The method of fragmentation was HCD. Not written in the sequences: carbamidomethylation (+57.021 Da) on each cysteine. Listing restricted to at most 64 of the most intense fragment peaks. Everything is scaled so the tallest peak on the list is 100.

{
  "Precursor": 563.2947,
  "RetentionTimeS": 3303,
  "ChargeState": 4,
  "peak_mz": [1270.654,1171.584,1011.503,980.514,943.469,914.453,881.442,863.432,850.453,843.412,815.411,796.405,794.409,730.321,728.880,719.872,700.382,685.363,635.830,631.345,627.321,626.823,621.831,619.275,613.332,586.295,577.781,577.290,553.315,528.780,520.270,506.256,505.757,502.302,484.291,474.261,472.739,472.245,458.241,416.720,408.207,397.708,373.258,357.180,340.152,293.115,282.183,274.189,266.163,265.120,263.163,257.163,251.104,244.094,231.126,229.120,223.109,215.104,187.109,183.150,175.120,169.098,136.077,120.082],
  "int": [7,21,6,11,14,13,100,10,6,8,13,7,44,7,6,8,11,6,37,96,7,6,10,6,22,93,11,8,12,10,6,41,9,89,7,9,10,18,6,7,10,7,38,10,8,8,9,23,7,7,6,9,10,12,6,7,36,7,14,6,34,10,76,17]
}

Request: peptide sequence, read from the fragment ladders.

Since the precursor at m/z 563.2947 has charge 4+, its neutral mass is 2249.150 Da.

y ladder, read from the C-terminal end, beginning with water plus a proton (19.018):
y1 175.120: +156.102 = R
y2 274.189: +99.069 = V
y3 373.258: +99.069 = V
y4 502.302: +129.044 = E
y5 631.345: +129.043 = E
y6 794.409: +163.064 = Y
y7 881.442: +87.033 = S
y8 980.514: +99.072 = V
From the final y ion to the full peptide (MH+): 1269.64 = an unread stretch

b series, read from the N-terminus, beginning at a proton (1.007):
b2 266.163: +265.156 = perhaps H + K (order unknown)
b 553.315: +287.152 = perhaps M + R (order unknown)
b 700.382: +147.067 = F
b 815.411: +115.029 = D
b 943.469: +128.058 = Q
b 1171.584: +228.115 = perhaps D + L/I, or E + V (order unknown)
b 1270.654: +99.070 = V

Together the steps give {265.156}{287.152}FDQ{228.115}VVSYEEVVR, with each open stretch written as its mass.

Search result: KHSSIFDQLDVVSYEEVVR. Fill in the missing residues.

The gap of 265.156 is KH, calculated 265.154.
The gap of 287.152 is SSI, calculated 287.148.
The gap of 228.115 is LD, calculated 228.111.
Peptide mass: 2249.133 Da (calculated).

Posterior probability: 99%
Assignments: 120.082 [immonium F], 136.077 [immonium Y], 169.098 [VS-H2O internal], 175.120 [y1], 187.109 [VS internal], 215.104 [DV internal], 223.109 [SY-CO internal], 229.120 [LD internal], 244.094 [DQ internal], 251.104 [SY internal], 257.163 [y2-NH3], 265.120 [YE-CO internal], 266.163 [b2], 274.189 [y2], 293.115 [YE internal], 357.180 [DQL internal], 373.258 [y3], 397.708 [y6++], 408.207 [b7++], 484.291 [y4-H2O], 502.302 [y4], 520.270 [b9-NH3++], 528.780 [b9++], 553.315 [b5], 577.290 [b10-H2O++], 577.781 [b10-NH3++], 586.295 [b10++], 613.332 [y5-H2O], 626.823 [b11-H2O++], 627.321 [b11-NH3++], 631.345 [y5], 635.830 [b11++], 685.363 [b12++], 700.382 [b6], 719.872 [b13-H2O++], 728.880 [b13++], 794.409 [y6], 815.411 [b7], 863.432 [y7-H2O], 881.442 [y7], 943.469 [b8], 980.514 [y8], 1171.584 [b10], 1270.654 [b11]